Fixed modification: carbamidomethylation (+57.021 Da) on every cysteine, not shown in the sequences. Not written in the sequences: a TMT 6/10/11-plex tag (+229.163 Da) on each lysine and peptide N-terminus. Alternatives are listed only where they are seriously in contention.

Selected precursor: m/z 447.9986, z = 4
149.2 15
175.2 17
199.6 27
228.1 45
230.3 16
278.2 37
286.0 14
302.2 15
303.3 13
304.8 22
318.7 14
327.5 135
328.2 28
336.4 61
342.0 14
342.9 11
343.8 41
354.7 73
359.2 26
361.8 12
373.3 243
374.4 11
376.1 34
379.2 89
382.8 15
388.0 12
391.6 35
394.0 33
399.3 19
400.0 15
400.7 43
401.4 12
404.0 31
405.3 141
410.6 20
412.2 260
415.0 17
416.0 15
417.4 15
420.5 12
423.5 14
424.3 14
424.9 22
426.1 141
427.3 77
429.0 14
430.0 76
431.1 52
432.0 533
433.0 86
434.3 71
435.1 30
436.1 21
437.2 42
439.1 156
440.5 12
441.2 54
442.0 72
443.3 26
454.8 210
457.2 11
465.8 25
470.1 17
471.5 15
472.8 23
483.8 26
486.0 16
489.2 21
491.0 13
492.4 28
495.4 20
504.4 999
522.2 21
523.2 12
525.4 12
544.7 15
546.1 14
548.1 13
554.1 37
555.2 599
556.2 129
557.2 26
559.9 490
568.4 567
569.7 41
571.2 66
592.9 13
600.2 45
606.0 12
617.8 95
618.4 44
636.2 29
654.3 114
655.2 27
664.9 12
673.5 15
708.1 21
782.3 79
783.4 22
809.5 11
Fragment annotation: 504.4 [y(8) 2+], 555.2 [b(3)], 568.4 [y(9) 2+], 432.0 [b(6)-H2O 2+], 412.2 [y(10) 3+], 373.3 [y(9)-H2O 3+], 454.8 [y(7) 2+], 405.3 [y(6) 2+], 426.1 [b(2)], 556.2 [b(3) 13C], 654.3 [b(4)], 617.8 [y(10) 2+], 379.2 [y(9) 3+], 782.3 [b(5)], 571.2 [y(4)], 655.2 [b(4) 13C], 783.4 [b(5) 13C], 708.1 [y(5)]
Candidate sequences: {"PVEVQVVTHHMQR": 0.99}
Molecular formula: C75[13C]4H130N23[15N]O21S
Theoretical neutral mass: 1787.9668 Da
Mass error: -0.8 ppm
Intensity explained: 60%
Cleavages seen: 8 of 12
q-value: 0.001

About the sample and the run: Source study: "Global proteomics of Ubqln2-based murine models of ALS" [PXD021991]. Species listed for the study: Homo sapiens and Mus musculus. Experimental condition: material: hippocampus; tmt channels: Ubqln2 knockout and wild type littermates mixed; method: TMT10-plex SPS-MS3, Orbitrap Fusion; fraction: 7. Proteolysis: trypsin. Fragmentation method: CID. Fragments were measured at unit resolution, so match them within 0.5 m/z.